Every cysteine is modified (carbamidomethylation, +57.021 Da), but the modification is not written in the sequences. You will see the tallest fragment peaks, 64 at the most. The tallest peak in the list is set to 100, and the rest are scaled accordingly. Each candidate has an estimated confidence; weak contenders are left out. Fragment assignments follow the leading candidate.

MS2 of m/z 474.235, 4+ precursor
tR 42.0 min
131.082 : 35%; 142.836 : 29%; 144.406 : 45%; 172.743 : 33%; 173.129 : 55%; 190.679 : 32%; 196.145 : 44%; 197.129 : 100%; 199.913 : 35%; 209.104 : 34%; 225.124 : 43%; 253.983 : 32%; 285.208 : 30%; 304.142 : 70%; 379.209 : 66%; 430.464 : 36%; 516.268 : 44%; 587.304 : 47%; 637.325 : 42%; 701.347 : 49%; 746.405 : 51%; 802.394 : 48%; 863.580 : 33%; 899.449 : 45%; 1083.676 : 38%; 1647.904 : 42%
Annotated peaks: 379.209: y3 +FGR, 516.268: y4 +H, 587.304: y5 +A, 701.347: y6 +N, 802.394: y7 +T, 899.449: y8 +P, 225.124: b2-NH3
Sequence: QLGCGHAISAPTNAHFGR
Assignment confidence: 0.90
Modifications: only the fixed ones
Elemental formula: C80H124N28O24S
Monoisotopic mass: 1892.9064 Da
Cleavages seen: 6 of 17
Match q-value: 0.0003
Observed mass: 1892.911 Da
Order not shown by the fragments: Q1-A10, F16-R18

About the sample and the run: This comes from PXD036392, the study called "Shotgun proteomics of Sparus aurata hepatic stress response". The sample was sourced from Sparus aurata. Recorded for this sample: material: liver; trial: hypoxia; time: 48 h. The proteins underwent trypsin digestion. Data were collected on Q Exactive.